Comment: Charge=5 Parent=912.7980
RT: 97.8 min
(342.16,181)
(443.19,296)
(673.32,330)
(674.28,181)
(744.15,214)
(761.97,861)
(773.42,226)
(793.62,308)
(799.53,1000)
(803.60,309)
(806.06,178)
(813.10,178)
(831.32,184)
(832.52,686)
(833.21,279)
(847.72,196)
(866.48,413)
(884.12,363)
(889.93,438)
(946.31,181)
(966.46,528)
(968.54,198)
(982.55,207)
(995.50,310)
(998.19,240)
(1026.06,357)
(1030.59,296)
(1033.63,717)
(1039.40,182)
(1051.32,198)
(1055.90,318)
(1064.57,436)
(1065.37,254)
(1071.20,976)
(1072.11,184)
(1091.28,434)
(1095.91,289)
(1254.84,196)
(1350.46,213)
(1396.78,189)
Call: HLSDLC(cam)KKC(cam)DPTEVELDNQIVTATQSNIC(cam)DEDSATETC(cam)Y
Chance of being right: 0.90
Could also be: none in contention
Modified residues: carbamidomethylation on C6, carbamidomethylation on C9, carbamidomethylation on C29 and carbamidomethylation on C38 | Formula: C185H295N51O75S4 | Share of listed intensity explained: 52% | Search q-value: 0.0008 | Measured neutral mass: 4558.954 Da
Peak assignments:
342.16,y(2)
443.19,y(3)
673.32,y(5)
744.15,y(6)
831.32,y(7)
946.31,y(8)
1350.46,y(11)
982.55,b(8)
761.97,b(19)^3
799.53,b(20)^3
832.52,b(21)^3
866.48,b(22)^3
889.93,b(23)^3
966.46,b(25)^3
995.50,b(26)^3
1071.20,b(28)^3
674.28,y(5) iso1

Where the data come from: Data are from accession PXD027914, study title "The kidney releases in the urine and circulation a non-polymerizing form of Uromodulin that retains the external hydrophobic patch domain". The sample is from Homo sapiens. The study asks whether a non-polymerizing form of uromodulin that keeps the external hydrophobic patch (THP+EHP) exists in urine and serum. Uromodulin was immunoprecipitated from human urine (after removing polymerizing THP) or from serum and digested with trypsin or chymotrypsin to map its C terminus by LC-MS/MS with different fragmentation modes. The sample: method: Orbitrap Fusion Lumos, chymotrypsin digest, CID. The protease used was chymotrypsin. Ion dissociation was performed by CID. Fragment tolerance: 0.5 m/z.